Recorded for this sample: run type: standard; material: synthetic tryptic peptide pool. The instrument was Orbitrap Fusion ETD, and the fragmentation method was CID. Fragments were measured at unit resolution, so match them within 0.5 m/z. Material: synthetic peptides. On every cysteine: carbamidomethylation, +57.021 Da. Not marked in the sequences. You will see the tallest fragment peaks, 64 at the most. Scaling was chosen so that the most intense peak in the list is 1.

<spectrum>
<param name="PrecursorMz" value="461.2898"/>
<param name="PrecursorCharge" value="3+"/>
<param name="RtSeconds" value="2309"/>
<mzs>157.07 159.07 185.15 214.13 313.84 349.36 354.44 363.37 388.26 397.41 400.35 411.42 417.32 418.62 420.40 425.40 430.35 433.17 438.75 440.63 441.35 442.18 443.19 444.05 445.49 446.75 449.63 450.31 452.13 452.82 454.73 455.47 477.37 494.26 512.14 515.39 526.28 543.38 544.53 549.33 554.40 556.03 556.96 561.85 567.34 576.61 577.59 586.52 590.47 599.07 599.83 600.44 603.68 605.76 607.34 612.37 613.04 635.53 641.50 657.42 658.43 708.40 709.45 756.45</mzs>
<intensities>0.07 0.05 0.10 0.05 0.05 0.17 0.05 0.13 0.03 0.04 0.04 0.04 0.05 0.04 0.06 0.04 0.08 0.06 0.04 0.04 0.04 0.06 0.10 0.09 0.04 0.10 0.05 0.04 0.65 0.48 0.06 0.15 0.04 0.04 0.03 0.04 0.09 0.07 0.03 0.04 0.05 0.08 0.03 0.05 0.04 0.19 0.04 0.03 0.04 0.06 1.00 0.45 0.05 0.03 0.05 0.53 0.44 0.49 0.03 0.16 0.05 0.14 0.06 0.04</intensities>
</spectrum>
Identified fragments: y4 (430.35) | y5 (543.38) | y6 (657.42) | y7 (756.45) | y10^2 (556.03) | y11^2 (612.37) | b2 (159.07) | b7^2 (363.37) | y5-NH3 (526.28) | b7-NH3 (708.40) | parent-H2O^3 (455.47) | y6 isotope (658.43) | b7-NH3 isotope (709.45)
Peptide matches:
- SALRTPVNLAVLK, 99%
Mods: none
Elemental formula: C62H112N18O17
Calculated monoisotopic mass: 1380.8453 Da
Measured neutral mass: 1380.848 Da
Specificity: one end was not made by the enzyme